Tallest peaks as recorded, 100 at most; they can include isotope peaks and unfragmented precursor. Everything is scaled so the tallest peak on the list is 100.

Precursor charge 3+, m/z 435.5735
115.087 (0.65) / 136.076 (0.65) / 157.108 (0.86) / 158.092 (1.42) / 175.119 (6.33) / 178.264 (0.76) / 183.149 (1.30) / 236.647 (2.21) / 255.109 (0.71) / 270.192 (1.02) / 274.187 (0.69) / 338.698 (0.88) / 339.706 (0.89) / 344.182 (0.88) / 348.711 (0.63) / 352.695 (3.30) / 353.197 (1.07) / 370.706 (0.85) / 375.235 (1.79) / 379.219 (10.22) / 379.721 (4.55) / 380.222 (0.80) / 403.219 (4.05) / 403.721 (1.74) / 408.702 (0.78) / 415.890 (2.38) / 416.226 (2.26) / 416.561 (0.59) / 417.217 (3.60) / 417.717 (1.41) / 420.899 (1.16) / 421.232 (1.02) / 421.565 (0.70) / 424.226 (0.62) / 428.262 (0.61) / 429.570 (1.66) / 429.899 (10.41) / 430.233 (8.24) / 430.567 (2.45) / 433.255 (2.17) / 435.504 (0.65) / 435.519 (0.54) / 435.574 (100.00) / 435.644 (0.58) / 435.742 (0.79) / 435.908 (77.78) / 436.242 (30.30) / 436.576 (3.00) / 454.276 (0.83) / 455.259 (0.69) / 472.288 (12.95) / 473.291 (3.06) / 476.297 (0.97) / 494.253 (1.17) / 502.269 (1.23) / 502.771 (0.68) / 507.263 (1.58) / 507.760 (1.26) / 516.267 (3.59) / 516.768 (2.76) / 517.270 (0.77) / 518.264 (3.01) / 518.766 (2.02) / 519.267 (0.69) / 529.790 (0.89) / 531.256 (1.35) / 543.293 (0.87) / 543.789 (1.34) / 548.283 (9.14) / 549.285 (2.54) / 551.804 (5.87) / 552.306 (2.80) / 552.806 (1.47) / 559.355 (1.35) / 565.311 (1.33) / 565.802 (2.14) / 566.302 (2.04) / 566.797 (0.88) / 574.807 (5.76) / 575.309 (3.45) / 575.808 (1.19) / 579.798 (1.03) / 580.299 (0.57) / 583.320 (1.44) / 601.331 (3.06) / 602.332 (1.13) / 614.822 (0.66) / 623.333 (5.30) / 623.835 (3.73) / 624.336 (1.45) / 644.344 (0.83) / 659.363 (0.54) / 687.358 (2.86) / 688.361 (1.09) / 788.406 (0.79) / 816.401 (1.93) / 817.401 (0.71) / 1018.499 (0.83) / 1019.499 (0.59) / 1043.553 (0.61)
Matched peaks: Imm-Y at 136.076; y1-H2O at 157.108; y1-NH3 at 158.092; y1 at 175.119; y4++ at 236.647; b2 at 270.192; y2 at 274.187; b5-NH3++ at 344.182; b5++ at 352.695; b5++ iso1 at 353.197; y6-NH3++ at 370.706; y3 at 375.235; y6++ at 379.219; y6++ iso1 at 379.721; y6++ iso2 at 380.222; b6-NH3++ at 408.702; b6++ at 417.217; b6++ iso1 at 417.717; p-H2O+++ at 429.570; p-NH3+++ at 429.899; p-NH3+++ iso1 at 430.233; p-NH3+++ iso2 at 430.567; b3 at 433.255; p+++ at 435.574; p+++ iso1 at 435.908; p+++ iso2 at 436.242; p+++ iso3 at 436.576; y4-H2O at 454.276; y4-NH3 at 455.259; y4 at 472.288; y4 iso1 at 473.291; b8-H2O++ at 507.263; b8-H2O++ iso1 at 507.760; b8++ at 516.267; b8++ iso1 at 516.768; b8++ iso2 at 517.270; y8++ at 518.264; y8++ iso1 at 518.766; y8++ iso2 at 519.267; b4-NH3 at 531.256; b4 at 548.283; b4 iso1 at 549.285; b9++ at 565.802; b9++ iso1 at 566.302; y9++ at 574.807; y9++ iso1 at 575.309; y9++ iso2 at 575.808; y5-H2O at 583.320; y5 at 601.331; y5 iso1 at 602.332; b5-NH3 at 687.358; b5-NH3 iso1 at 688.361; b6-NH3 at 816.401; b6-NH3 iso1 at 817.401; y8-NH3 at 1018.499; y8-NH3 iso1 at 1019.499
Interpretation: RIYDREPTVR - confident, 99%
Elemental formula: C56H93N19O17
Calculated monoisotopic mass: 1303.6997 Da
Mass error: -0.8 ppm
Intensity explained: 85%
Bonds covered: 9 of 9
Protein match: Condensin complex subunit 3 (YCG1, Q06680)
Protein positions: 166-175
Organism: Saccharomyces cerevisiae
Neutral mass: 1303.699 Da
Order not fixed by the main ion series: none

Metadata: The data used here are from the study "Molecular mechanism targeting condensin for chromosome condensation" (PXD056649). Material from Saccharomyces cerevisiae was analysed. Sample conditions: material: recombinant full-length Sgo1 with condensin holo-complex; treatment: BS3 crosslinking; extract: gel band, GluC then trypsin digest. Proteolysis was carried out with trypsin. Tandem mass spectra were obtained on Orbitrap Fusion Lumos.